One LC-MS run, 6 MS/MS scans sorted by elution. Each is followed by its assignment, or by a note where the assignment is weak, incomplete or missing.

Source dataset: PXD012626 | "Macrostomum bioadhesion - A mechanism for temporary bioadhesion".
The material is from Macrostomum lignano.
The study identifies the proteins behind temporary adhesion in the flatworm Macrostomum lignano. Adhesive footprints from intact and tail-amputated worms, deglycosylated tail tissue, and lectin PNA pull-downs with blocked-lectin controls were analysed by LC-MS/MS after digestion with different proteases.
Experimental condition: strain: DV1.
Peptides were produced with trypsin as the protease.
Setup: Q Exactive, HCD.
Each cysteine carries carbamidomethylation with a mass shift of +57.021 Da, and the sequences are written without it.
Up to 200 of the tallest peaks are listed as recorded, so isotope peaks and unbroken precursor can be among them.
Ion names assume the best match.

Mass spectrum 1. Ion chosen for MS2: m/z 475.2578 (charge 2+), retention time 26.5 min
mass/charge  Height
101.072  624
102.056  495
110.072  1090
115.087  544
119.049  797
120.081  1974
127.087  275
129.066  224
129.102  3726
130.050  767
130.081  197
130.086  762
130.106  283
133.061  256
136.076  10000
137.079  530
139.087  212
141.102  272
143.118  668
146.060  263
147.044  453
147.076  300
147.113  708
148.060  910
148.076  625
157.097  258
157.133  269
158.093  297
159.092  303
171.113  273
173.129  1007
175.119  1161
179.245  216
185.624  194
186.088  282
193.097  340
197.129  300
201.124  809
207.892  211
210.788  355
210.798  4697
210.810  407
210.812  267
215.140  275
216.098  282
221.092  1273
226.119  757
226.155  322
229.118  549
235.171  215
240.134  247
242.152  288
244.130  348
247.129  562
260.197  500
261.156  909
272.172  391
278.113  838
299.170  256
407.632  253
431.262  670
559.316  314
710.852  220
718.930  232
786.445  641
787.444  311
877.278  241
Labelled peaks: 147.11 (y1), 261.16 (y2), 431.26 (y4), 559.32 (y5), 786.45 (y8), 221.09 (b2), 278.11 (b3), 129.10 (y1-H2O), 130.09 (y1-NH3), 244.13 (y2-NH3), 193.10 (a2), 299.17 (internal-GLQ), 101.07 (immonium Q), 136.08 (immonium Y), 137.08 (immonium Y iso1), 787.44 (y8 iso1)
What it could be: {"YGGLQGLNK": 0.99}

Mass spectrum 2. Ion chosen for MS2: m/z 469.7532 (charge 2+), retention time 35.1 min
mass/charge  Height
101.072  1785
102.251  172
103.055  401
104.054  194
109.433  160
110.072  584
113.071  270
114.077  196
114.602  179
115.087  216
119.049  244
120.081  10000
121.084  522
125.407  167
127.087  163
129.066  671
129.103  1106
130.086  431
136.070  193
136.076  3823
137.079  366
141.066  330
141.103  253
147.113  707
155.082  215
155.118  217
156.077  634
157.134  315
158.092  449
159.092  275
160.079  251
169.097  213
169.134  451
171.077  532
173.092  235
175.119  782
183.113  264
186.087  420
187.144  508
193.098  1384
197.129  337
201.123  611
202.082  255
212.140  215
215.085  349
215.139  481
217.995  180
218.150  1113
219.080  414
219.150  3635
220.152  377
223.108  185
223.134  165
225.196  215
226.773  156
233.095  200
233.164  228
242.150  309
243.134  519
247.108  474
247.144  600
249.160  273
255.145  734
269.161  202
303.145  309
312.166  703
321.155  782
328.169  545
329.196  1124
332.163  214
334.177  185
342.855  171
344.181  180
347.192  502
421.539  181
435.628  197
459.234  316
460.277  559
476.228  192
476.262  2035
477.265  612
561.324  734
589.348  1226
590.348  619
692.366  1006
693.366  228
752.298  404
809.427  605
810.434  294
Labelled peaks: 147.11 (y1), 218.15 (y2), 347.19 (y3), 460.28 (y4), 561.32 (y5), 692.37 (y6), 247.14 (b2), 129.10 (y1-H2O), 130.09 (y1-NH3), 201.12 (y2-NH3), 219.15 (a2), 332.16 (internal-VMT), 344.18 (internal-TLE), 104.05 (immonium M), 120.08 (immonium F), 121.08 (immonium F iso1), 220.15 (a2 iso1), 693.37 (y6 iso1)
What it could be: {"FVMTLEAK": 0.90}

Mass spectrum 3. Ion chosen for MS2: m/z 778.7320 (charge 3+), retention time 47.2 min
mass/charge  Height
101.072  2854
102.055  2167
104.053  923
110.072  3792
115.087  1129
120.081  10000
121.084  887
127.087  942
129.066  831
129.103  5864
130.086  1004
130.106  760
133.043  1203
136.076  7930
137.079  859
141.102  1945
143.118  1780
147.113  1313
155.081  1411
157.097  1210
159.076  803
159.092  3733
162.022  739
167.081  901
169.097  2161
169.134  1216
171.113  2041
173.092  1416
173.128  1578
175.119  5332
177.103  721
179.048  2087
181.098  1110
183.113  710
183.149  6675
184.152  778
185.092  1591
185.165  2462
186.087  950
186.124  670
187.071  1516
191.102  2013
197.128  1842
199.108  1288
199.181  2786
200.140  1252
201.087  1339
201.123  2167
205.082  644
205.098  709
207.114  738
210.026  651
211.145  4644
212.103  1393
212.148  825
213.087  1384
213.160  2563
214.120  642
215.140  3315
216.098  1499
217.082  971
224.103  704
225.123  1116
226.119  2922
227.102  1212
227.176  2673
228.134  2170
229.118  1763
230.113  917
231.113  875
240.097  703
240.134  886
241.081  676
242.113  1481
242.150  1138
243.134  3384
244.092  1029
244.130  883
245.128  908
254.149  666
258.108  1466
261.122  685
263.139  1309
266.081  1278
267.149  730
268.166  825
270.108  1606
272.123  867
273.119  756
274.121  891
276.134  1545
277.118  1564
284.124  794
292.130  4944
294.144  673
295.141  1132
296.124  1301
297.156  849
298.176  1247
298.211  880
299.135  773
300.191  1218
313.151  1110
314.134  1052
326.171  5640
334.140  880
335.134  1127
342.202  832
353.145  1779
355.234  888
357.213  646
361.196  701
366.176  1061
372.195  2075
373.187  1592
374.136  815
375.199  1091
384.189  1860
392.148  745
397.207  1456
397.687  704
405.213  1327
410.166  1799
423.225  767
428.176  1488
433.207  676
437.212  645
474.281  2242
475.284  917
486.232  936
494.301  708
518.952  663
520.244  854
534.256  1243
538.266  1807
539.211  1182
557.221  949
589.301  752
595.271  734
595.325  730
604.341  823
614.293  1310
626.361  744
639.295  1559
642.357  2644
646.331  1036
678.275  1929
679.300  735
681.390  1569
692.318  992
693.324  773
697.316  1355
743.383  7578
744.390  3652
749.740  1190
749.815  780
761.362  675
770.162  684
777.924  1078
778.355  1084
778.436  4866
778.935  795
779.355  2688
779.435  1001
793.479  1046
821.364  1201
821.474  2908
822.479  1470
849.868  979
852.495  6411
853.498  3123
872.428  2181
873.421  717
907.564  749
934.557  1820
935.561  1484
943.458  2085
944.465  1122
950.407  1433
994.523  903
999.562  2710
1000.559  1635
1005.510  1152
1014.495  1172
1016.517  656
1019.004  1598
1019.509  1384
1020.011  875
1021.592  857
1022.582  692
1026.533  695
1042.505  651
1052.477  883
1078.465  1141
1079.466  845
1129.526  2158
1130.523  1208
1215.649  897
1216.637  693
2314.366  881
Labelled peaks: 175.12 (y1), 361.20 (y2), 474.28 (y3), 589.30 (y4), 646.33 (y5), 743.38 (y6), 372.20 (y6^2+), 872.43 (y7), 943.46 (y8), 1014.50 (y9), 1129.53 (y10), 227.18 (b2), 298.21 (b3), 681.39 (b7), 994.52 (b10), 199.18 (a2), 101.07 (immonium Q), 102.06 (immonium E), 159.09 (immonium W), 475.28 (y3 iso1), 744.39 (y6 iso1), 944.47 (y8 iso1), 1130.52 (y10 iso1)
What it could be: {"LLAPQSAPSEPIDAAEPGDLWR picked at isotope +1": 0.90}

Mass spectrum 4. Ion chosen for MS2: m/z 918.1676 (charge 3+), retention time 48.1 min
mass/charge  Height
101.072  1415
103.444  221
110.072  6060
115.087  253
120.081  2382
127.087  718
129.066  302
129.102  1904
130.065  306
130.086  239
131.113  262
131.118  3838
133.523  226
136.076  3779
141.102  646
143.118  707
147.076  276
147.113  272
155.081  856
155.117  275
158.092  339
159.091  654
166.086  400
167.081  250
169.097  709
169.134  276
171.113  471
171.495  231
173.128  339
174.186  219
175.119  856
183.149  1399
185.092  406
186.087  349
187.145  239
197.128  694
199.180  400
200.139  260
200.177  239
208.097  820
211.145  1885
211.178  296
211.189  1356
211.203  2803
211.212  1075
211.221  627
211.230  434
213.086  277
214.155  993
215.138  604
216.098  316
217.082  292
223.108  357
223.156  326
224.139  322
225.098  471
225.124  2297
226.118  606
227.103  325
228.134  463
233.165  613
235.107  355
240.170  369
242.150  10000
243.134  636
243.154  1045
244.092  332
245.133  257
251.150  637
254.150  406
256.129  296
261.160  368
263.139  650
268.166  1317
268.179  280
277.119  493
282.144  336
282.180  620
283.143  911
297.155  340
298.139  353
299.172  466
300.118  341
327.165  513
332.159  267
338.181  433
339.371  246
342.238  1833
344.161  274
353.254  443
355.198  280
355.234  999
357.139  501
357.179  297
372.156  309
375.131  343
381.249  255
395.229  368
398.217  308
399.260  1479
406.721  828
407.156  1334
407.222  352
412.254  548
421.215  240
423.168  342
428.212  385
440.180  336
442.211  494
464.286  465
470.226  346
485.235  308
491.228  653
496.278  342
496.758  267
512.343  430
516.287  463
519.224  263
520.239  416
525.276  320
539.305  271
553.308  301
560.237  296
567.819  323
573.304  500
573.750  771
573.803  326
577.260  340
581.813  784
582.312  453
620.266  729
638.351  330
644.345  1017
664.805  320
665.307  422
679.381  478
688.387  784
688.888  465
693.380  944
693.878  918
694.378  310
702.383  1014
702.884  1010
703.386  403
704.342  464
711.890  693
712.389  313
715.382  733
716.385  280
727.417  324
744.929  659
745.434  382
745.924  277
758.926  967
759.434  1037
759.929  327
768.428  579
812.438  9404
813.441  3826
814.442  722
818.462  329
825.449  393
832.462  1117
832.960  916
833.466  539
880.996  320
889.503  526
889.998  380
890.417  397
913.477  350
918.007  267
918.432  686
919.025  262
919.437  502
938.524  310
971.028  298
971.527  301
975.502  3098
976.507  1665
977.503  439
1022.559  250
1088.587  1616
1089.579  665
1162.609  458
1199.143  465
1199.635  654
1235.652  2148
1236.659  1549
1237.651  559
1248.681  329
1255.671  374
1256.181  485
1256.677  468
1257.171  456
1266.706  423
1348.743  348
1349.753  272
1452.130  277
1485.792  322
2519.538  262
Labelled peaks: 175.12 (y1), 516.29 (y5), 644.35 (y7), 715.38 (y8), 812.44 (y9), 406.72 (y9^2+), 975.50 (y10), 1088.59 (y11), 1235.65 (y12), 1348.74 (y13), 1485.79 (y14), 1199.14 (y23^2+), 1255.67 (y24^2+), 242.15 (b2), 355.23 (b3), 412.25 (b4), 938.52 (b9), 1266.71 (b12), 702.38 (b13^2+), 758.93 (b14^2+), 832.46 (b15^2+), 158.09 (y1-NH3), 224.14 (b2-H2O), 225.12 (b2-NH3), 395.23 (b4-NH3), 1248.68 (b12-H2O), 693.38 (b13-H2O^2+), 214.16 (a2), 127.09 (internal-GP-CO), 129.07 (internal-AG), 141.10 (internal-PA-CO), 143.12 (internal-LG-CO), 155.08 (internal-GP), 167.08 (internal-PS-H2O), 169.10 (internal-PA), 171.11 (internal-LG), 185.09 (internal-PS), 186.09 (internal-GQ), 200.14 (internal-VQ-CO), 223.16 (internal-HL-CO), 225.10 (internal-SH), 226.12 (internal-PAG), 228.13 (internal-VQ), 233.17 (internal-LF-CO), 251.15 (internal-HL), 261.16 (internal-LF), 268.17 (internal-LGP), 297.16 (internal-PAGA), 299.17 (internal-QLG), 300.12 (internal-PSD), 332.16 (internal-YPA), 338.18 (internal-LSH), 355.20 (internal-LGPS), 357.14 (internal-GPSD), 398.22 (internal-HLF), 428.21 (internal-PSDK), 101.07 (immonium Q), 110.07 (immonium H), 120.08 (immonium F), 136.08 (immonium Y), 243.15 (b2 iso1), 407.22 (y9^2+ iso1), 693.88 (b13-H2O^2+ iso1), 694.38 (b13-H2O^2+ iso2), 702.88 (b13^2+ iso1), 703.39 (b13^2+ iso2), 716.39 (y8 iso1), 759.43 (b14^2+ iso1), 759.93 (b14^2+ iso2), 813.44 (y9 iso1), 814.44 (y9 iso2), 832.96 (b15^2+ iso1), 833.47 (b15^2+ iso2), 976.51 (y10 iso1), 977.50 (y10 iso2), 1199.64 (y23^2+ iso1), 1236.66 (y12 iso1), 1256.18 (y24^2+ iso1), 1256.68 (y24^2+ iso2), 1257.17 (y24^2+ iso3), 1349.75 (y13 iso1)
What it could be: {"LQLGPSDKVQLSHLFLYPAGAGQVGR picked at isotope +1": 0.99}

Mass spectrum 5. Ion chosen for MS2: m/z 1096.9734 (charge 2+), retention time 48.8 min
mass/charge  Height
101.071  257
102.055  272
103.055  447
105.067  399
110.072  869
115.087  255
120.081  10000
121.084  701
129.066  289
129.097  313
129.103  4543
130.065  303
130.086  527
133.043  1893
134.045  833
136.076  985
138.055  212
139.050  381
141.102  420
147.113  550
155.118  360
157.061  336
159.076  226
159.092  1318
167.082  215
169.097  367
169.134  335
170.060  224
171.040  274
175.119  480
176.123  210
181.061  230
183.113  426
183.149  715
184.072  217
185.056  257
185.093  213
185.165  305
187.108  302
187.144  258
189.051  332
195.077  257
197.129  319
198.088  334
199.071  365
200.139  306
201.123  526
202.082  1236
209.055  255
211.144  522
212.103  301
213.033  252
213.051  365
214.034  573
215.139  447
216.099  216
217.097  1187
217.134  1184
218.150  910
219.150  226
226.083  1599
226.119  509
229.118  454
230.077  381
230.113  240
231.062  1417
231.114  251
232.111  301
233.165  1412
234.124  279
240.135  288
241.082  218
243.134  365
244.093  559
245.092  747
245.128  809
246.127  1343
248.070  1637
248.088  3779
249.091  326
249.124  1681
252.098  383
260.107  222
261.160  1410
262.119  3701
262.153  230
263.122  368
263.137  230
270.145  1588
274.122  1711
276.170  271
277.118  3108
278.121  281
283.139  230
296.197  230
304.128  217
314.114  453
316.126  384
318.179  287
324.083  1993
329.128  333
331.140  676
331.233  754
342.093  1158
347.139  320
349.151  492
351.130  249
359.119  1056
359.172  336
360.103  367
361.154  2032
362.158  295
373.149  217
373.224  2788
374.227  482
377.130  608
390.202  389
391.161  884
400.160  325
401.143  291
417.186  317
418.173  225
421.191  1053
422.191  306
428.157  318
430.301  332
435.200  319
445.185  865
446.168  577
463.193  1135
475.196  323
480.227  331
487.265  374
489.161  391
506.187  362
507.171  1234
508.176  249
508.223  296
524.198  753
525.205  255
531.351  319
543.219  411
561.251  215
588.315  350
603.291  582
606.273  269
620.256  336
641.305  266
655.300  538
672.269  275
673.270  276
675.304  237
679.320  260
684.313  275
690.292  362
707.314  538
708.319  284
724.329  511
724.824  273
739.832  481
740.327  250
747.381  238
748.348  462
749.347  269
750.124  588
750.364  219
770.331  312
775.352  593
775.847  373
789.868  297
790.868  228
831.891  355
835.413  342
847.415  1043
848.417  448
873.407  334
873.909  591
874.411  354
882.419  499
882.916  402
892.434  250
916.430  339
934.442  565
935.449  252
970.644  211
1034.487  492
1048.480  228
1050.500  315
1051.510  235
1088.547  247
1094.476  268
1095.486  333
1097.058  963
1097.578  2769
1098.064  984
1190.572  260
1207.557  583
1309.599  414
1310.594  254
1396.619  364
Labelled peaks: 134.05 (y1), 248.09 (y2), 377.13 (y3), 524.20 (y4), 262.12 (b2), 349.15 (b3), 463.19 (b4), 707.31 (b6), 835.41 (b7), 892.43 (b8), 1050.50 (b10), 1309.60 (b12), 655.30 (b12^2+), 1396.62 (b13), 230.08 (y2-H2O), 231.06 (y2-NH3), 359.12 (y3-H2O), 360.10 (y3-NH3), 506.19 (y4-H2O), 507.17 (y4-NH3), 620.26 (y5-NH3), 245.09 (b2-NH3), 331.14 (b3-H2O), 445.19 (b4-H2O), 446.17 (b4-NH3), 543.22 (b5-NH3), 690.29 (b6-NH3), 234.12 (a2), 435.20 (a4), 679.32 (a6), 198.09 (internal-GGT-H2O), 216.10 (internal-GGT), 316.13 (internal-NSN), 329.13 (internal-CVS-H2O), 347.14 (internal-CVS), 359.17 (internal-NPF), 361.15 (internal-TCV), 373.15 (internal-FEN-H2O), 373.22 (internal-PFK), 390.20 (internal-LFE), 391.16 (internal-FEN), 418.17 (internal-GTCV), 421.19 (internal-CLF), 487.27 (internal-NPFK), 508.22 (internal-SCLF), 588.32 (internal-PFKGGT), 102.06 (immonium E), 120.08 (immonium F), 133.04 (immonium C(cam)), 121.08 (immonium F iso1), 249.09 (y2 iso1), 263.12 (b2 iso1), 362.16 (internal-TCV iso1), 374.23 (internal-PFK iso1), 422.19 (internal-CLF iso1), 508.18 (y4-NH3 iso1), 525.21 (y4 iso1), 708.32 (b6 iso1), 1051.51 (b10 iso1), 1310.59 (b12 iso1)
What it could be: {"FNSNPFKGGTCVSCLFEND": 0.99}

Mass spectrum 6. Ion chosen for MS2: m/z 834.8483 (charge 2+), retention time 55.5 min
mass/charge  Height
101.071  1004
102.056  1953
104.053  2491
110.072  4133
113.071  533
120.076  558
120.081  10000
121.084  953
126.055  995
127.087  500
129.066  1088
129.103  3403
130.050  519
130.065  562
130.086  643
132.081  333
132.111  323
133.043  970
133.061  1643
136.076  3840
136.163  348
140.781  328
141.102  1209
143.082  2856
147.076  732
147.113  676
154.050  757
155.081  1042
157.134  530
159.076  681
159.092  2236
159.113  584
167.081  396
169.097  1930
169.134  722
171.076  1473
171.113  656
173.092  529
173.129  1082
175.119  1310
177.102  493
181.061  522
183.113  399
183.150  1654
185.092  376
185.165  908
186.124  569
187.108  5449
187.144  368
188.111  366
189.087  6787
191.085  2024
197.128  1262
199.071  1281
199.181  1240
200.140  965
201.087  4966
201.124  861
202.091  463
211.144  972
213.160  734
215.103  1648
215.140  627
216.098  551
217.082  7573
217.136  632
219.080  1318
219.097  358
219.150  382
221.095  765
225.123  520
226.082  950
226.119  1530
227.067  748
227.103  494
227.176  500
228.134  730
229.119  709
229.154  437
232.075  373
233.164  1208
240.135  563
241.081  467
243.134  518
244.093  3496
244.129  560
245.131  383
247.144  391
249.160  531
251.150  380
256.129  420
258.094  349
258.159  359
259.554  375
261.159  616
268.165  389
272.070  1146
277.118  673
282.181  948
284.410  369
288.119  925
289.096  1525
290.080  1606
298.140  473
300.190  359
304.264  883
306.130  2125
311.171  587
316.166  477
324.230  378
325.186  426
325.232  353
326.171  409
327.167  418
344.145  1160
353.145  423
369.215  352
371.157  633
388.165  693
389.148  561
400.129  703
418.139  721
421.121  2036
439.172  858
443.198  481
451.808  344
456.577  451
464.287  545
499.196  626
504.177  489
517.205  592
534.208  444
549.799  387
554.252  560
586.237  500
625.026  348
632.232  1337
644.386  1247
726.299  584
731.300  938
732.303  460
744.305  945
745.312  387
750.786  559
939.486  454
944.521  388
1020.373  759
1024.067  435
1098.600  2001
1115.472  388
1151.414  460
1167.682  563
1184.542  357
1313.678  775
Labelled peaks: 219.10 (y2), 306.13 (y3), 215.10 (b2), 344.15 (b3), 504.18 (b4), 632.23 (b5), 731.30 (b6), 1020.37 (b8), 1151.41 (b9), 201.09 (y2-H2O), 288.12 (y3-H2O), 187.11 (a2), 101.07 (immonium Q), 102.06 (immonium E), 104.05 (immonium M), 133.04 (immonium C(cam)), 188.11 (a2 iso1), 202.09 (y2-H2O iso1), 732.30 (b6 iso1)
What it could be: {"DVECQVCEMLVSEA": 0.80}